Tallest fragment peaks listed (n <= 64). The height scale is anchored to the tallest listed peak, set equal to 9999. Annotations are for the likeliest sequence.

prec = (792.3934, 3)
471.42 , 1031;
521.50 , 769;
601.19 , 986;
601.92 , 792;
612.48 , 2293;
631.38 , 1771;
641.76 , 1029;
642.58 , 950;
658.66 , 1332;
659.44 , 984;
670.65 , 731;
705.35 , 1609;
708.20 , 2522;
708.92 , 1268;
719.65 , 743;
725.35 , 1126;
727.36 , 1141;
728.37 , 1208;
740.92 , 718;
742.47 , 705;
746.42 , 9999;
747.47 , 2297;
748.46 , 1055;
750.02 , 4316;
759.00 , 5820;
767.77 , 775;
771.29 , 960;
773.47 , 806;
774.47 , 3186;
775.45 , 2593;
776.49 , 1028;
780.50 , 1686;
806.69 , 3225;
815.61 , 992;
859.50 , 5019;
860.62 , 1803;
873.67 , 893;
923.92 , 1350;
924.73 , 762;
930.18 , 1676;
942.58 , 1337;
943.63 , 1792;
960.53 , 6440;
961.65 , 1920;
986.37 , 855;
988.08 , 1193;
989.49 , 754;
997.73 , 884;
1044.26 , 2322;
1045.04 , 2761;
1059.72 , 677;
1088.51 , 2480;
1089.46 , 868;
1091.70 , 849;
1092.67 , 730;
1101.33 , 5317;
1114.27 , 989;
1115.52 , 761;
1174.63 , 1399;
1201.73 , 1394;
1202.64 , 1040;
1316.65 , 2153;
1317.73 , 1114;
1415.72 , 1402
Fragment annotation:
631.38 → y5+
746.42 → y6+
859.50 → y7+
960.53 → y8+
1059.72 → y9+
1174.63 → y10+
767.77 → y13++
612.48 → b6+
727.36 → b7+
989.49 → b9+
1088.51 → b10+
1201.73 → b11+
1316.65 → b12+
1415.72 → b13+
759.00 → b14++
815.61 → b15++
988.08 → b18++
1101.33 → b20++
728.37 → y6-H2O+
750.02 → b14-H2O++
806.69 → b15-H2O++
747.47 → y6+ 13C
860.62 → y7+ 13C
961.65 → y8+ 13C
1089.46 → b10+ 13C
1202.64 → b11+ 13C
1317.73 → b12+ 13C
Candidates:
  IAQDAIDDM(ox)VLDVTLDDDLLR [near certain]
Formula: C100H167N25O39S; Calculated mass: 2374.1574 Da; Error: +0.4 ppm; Explained intensity: 60%; Cleavages seen: 13 of 20; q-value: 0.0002; From protein: Thermosome subunit 3 (cct3, Q9HHA2); Protein positions: 134-154; Organism: Haloferax volcanii

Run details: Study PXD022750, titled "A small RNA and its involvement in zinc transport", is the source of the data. Origin (species): Haloferax volcanii. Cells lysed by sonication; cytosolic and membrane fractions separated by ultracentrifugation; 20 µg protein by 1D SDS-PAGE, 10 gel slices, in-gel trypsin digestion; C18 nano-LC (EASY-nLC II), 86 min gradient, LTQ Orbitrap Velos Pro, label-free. Sample conditions: strain: H66; genotype: wild type; material: cells; extract: cytosolic fraction; medium: Hv-Ca medium with uracil; time: exponential phase (OD650 0.6-0.74). Protein digestion was performed with trypsin. Run on LTQ Orbitrap Velos, fragmented with CID. Fragments were measured at unit resolution, so match them within 0.5 m/z.